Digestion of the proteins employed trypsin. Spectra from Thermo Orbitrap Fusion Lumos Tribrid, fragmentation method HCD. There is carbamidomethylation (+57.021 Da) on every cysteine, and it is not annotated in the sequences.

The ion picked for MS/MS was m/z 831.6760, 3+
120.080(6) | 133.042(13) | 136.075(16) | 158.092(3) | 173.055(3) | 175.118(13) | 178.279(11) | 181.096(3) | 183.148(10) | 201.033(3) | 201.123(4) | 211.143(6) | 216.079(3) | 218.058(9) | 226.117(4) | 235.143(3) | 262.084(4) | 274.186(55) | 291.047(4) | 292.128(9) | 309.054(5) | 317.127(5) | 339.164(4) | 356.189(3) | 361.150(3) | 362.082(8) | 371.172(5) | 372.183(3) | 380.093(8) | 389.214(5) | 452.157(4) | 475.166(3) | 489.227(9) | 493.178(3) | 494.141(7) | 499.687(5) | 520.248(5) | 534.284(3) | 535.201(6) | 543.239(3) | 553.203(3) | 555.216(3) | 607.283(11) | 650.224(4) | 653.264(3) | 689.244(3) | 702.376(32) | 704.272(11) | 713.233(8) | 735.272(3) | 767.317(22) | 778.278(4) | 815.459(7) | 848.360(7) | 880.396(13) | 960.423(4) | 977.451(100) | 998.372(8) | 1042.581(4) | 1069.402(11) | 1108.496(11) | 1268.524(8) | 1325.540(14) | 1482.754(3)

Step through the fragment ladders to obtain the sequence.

The precursor sits at m/z 831.6760 with charge 3+, so the neutral mass is 2492.006 Da.

Beginning at water plus a proton (19.018), read the y ions from the C-terminus:
y1 175.118: +156.100 = R
y2 274.186: +99.068 = V
y3 389.214: +115.028 = D
y4 520.248: +131.034 = M
y5 607.283: +87.035 = S
y6 767.317: +160.034 = C(+57.02)
y7 880.396: +113.079 = L/I
y8 977.451: +97.055 = P
y9 1108.496: +131.045 = M
y10 1268.524: +160.028 = C(+57.02)
y11 1325.540: +57.016 = G
The last y ion falls 1167.47 short of MH+, which corresponds to a gap (residues unknown)

b-ion ladder, read starting at the N-terminus, from a single proton (1.007):
b2 292.128: +291.121 = a gap, perhaps Q + Y
b3 452.157: +160.029 = C(+57.02)
b4 553.203: +101.046 = T
b5 713.233: +160.030 = C(+57.02)
b 998.372: +285.139 = a gap, perhaps E + R, or V + W
b 1069.402: +71.030 = A

The complement of y 1325.540 lies 99.08 from b 1069.402: V

Sequence with mass gaps: <gap 291.121>CTC<gap 285.139>AVGCMPLCSMDVR. Read L as L or I.

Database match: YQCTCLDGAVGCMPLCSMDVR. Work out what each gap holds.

291.121 = YQ (calculated 291.122)
285.139 = LDG (calculated 285.132)
Peptide mass: 2492.009 Da (calculated).

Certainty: 0.99
Fragment assignments: 175.118: y1; 274.186: y2; 389.214: y3; 520.248: y4; 607.283: y5; 767.317: y6; 880.396: y7; 977.451: y8; 489.227: y8++; 1108.496: y9; 1268.524: y10; 1325.540: y11; 292.128: b2; 452.157: b3; 553.203: b4; 713.233: b5; 998.372: b8; 1069.402: b9; 158.092: y1-NH3; 372.183: y3-NH3; 960.423: y8-NH3; 173.055: internal-DG; 183.148: internal-PL-CO; 211.143: internal-PL; 218.058: internal-GC; 262.084: internal-CT; 317.127: internal-VGC; 361.150: internal-LCS; 371.172: internal-PLC; 535.201: internal-CTCL; 704.272: internal-PLCSMD; 133.042: immonium C(cam); 136.075: immonium Y